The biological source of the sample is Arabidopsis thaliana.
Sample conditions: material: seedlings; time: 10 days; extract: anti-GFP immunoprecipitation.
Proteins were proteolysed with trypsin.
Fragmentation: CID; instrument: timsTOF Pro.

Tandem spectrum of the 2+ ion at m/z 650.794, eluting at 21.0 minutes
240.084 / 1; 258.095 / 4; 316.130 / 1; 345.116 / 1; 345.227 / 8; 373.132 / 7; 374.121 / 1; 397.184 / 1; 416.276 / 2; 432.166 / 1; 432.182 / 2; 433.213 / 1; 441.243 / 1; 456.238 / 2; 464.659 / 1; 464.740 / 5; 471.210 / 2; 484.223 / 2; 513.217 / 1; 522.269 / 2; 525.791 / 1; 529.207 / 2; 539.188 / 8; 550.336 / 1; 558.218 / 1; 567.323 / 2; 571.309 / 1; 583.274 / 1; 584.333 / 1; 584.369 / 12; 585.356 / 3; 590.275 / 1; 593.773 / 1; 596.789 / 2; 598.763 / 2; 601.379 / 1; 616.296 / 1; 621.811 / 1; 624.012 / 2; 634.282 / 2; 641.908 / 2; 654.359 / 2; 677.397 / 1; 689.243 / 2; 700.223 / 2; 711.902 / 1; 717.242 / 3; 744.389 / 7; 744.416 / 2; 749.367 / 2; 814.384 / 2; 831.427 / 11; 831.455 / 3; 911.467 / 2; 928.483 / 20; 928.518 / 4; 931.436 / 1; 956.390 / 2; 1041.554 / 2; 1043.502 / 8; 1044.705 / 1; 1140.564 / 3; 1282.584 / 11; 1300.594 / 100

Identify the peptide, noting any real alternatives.
C(cam)PDPSC(cam)PAAIGR (0.99)

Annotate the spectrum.
b2-H2O at 240.084; b2 at 258.095; y3 at 345.227; y9-NH3(2+) at 456.238; y9(2+) at 464.740; int(PSC(cam)PA) at 513.217; b5-H2O at 539.188; y6-NH3 at 567.323; y6 at 584.369; a6 at 689.243; b6 at 717.242; y7 at 744.389; y8-NH3 at 814.384; y8 at 831.427; y9-NH3 at 911.467; y9 at 928.483; b9 at 956.390; y10 at 1043.502; y11 at 1140.564; prec at 1300.594

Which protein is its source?
Probable E3 ubiquitin-protein ligase ARI5 (ARI5, Q8L829), residues 177 to 188.

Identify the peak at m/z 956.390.
m/z 956.390 is b9: the first 9 residues (CPDPSCPAA), charge 1+.